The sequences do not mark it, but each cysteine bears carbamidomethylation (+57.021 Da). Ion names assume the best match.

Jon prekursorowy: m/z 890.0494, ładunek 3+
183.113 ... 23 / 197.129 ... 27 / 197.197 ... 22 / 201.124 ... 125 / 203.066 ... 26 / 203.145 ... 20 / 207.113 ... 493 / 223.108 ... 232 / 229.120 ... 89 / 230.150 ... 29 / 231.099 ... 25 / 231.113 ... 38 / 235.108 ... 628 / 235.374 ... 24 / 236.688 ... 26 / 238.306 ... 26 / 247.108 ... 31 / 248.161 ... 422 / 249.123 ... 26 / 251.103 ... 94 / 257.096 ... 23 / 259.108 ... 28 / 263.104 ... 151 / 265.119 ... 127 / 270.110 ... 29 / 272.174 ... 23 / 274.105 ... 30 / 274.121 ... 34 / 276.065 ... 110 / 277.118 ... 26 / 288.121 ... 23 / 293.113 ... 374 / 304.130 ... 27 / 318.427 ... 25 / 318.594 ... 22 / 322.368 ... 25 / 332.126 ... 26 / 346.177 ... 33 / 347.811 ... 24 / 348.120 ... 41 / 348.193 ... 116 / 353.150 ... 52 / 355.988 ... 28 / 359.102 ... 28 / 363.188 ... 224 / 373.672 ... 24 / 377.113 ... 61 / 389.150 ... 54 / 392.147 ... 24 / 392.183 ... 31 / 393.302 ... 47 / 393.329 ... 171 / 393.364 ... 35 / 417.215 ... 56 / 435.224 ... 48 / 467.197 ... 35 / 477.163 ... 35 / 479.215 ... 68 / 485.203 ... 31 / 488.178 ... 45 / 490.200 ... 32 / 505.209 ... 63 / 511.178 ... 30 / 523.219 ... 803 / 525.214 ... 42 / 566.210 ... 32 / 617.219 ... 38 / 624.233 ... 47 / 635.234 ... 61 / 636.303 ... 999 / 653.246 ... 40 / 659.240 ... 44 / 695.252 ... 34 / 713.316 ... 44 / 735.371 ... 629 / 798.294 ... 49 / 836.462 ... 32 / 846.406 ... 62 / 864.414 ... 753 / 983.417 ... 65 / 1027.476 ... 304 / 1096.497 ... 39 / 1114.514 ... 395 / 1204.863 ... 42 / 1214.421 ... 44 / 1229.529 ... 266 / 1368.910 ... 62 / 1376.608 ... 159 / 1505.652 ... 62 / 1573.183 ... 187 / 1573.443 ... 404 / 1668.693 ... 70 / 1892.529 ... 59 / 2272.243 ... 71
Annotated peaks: y2 at 248.161 | y3 at 363.188 | y4 at 523.219 | y5 at 636.303 | y6 at 735.371 | y7 at 864.414 | y8 at 1027.476 | y9 at 1114.514 | y10 at 1229.529 | y11 at 1376.608 | y12 at 1505.652 | b2 at 235.108 | b3 at 348.193 | b4 at 435.224 | b6 at 713.316 | y2-H2O at 230.150 | y4-H2O at 505.209 | y7-H2O at 846.406 | y9-H2O at 1096.497 | b4-H2O at 417.215 | a2 at 207.113 | IS-H2O internal at 183.113 | IS internal at 201.124 | DS internal at 203.066 | SY-CO internal at 223.108 | EV internal at 229.120 | TE internal at 231.099 | EF-CO internal at 249.123 | SY internal at 251.103 | EF-H2O internal at 259.108 | FD internal at 263.104 | EY-CO internal at 265.119 | GTE-H2O internal at 270.110 | DGT internal at 274.105 | LC internal at 274.121 | CD internal at 276.065 | EF internal at 277.118 | GTE internal at 288.121 | EY internal at 293.113 | CDT-H2O internal at 359.102 | CDT internal at 377.113 | LCD internal at 389.150 | EFD internal at 392.147 | YEV internal at 392.183 | ISYD internal at 479.215 | LCDT internal at 490.200
Peptide: AYISYDGTEYEFDSYEVLCDTK - 99%
Calculated monoisotopic mass: 2667.1210 Da
Explained intensity: 78%
Bonds covered: 15 of 21
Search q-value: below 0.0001
Protein match: DUF3421 domain-containing protein (G4V7P2)
Position in protein: 56-77
Measured neutral mass: 2667.126 Da
Order not shown by the fragments: A1-Y2, Y5-D6, G7-Y10, T21-K22

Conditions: Source species: Schistosoma mansoni. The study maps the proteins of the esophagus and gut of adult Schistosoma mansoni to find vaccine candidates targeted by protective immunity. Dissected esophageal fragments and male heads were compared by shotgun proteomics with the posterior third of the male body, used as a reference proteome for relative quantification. Sample details: material: esophageal fragment; time: adult, 45 days after mouse infection. Proteins were subjected to digestion with trypsin.